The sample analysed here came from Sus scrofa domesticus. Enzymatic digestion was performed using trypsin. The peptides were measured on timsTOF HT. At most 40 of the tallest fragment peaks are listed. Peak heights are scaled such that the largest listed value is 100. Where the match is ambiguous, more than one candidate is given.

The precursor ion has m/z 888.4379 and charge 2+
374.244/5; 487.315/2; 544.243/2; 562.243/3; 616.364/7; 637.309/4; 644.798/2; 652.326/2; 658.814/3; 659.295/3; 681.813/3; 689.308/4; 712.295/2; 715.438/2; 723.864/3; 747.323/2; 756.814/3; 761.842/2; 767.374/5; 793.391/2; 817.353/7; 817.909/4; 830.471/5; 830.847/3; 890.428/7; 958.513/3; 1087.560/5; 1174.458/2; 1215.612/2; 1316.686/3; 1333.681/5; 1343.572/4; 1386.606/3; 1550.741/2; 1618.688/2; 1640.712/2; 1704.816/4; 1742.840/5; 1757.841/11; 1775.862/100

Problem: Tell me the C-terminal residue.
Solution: Lysine, i.e. K.

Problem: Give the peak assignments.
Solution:
374.244 y3 +VQK
487.315 y4 +I
616.364 y5 +E
715.438 y6 +V
830.471 y7 +D
958.513 y8 +Q
1087.560 y9 +E
1215.612 y10 +Q
1316.686 y11 +T
1704.816 y15
689.308 b7
1775.862 p

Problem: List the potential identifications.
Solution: AATSETQEQDVEIVQK
Confidence: very strong, 99%
Alternative assignments: n/a

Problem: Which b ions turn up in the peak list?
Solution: b7.